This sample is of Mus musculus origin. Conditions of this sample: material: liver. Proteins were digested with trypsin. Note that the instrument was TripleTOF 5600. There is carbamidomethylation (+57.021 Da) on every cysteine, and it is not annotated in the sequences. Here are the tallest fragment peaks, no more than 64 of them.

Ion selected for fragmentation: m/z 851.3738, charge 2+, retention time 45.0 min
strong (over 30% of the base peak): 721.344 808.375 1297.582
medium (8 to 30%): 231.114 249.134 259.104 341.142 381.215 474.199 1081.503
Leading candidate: EFGASECISPQDFSK
Confidence: probable, 90%
Chemical formula: C73H108N18O27S | Intensity explained: 83% | Bonds covered: 5 of 14 | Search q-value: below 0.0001 | Source protein: Alcohol dehydrogenase class-3 (Adh5, P28474) | Organism: Mus musculus | Residues the ladder does not order: E1-A4, S5-E6, C7-I8, P10-D12, F13-K15
Fragment annotation: {"381.215": "y3", "721.344": "y6", "808.375": "y7", "1081.503": "y9", "1297.582": "y11", "259.104": "b2-H2O", "474.199": "b5-H2O"}